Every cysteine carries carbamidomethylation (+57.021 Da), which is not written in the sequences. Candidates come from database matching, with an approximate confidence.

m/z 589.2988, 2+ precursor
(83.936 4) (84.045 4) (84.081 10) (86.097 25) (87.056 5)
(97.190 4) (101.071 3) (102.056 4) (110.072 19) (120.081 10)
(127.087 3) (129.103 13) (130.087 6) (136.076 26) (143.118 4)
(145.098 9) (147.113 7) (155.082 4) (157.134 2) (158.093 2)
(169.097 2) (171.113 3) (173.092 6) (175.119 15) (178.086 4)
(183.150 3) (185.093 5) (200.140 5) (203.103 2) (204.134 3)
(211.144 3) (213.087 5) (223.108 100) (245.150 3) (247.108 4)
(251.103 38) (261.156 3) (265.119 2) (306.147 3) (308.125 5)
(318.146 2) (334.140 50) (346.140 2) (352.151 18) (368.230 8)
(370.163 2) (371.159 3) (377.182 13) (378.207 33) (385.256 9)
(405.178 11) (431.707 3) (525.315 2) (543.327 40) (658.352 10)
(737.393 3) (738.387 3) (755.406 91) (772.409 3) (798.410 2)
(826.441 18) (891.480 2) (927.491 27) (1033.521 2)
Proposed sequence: SYTAPDGTPIR - very strong
PTMs: none; Molecular formula: C51H80N14O18; Specificity: one end was not made by the enzyme
Fragment assignments: 86.097 is Imm-L/I, 136.076 is Imm-Y, 145.098 is int(TA-CO), 155.082 is int(TA-H2O), 158.093 is y1-NH3, 169.097 is int(AP), 173.092 is int(TA), 175.119 is y1, 183.150 is int(PI-CO), 185.093 is int(PD-CO), 211.144 is int(PI), 213.087 is int(PD), 223.108 is a2, 247.108 is int(YT-H2O), 251.103 is b2, 265.119 is int(YT), 334.140 is b3-H2O, 352.151 is b3, 368.230 is y3-NH3, 371.159 is int(PDGT), 378.207 is y7++, 385.256 is y3, 405.178 is b4-H2O, 525.315 is y5-H2O, 543.327 is y5, 658.352 is y6, 737.393 is y7-H2O, 738.387 is y7-NH3, 755.406 is y7, 826.441 is y8, 927.491 is y9

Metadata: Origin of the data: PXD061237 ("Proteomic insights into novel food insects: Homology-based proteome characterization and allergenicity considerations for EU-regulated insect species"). Sample details: material: dried whole insect powder. Peptides were generated by digestion with trypsin. Measured on Q Exactive HF.